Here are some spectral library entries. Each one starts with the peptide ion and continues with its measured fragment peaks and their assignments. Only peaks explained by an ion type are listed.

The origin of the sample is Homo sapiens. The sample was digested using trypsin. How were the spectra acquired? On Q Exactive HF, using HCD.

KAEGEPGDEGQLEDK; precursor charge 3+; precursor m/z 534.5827
101.072	30	Q immonium
102.055	51	E immonium
129.103	83	y1-H2O
130.086	22	y1-NH3
147.113	71	y1
262.140	46	y2
270.109	53	internal-PGD
386.201	25	b4
391.185	27	y3
504.267	44	y4
515.246	100	b5
544.248	29	y10 2+
689.348	70	y6
784.350	35	b8
818.386	22	y7
Reliability: 99%

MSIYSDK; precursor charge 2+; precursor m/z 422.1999
104.053	47	M immonium
129.103	100	y1-H2O
130.087	33	y1-NH3
136.076	14	Y immonium
147.113	49	y1
191.085	9	a2
349.171	16	y3
512.236	22	y4
625.319	10	y5
712.350	27	y6
Reliability: 99%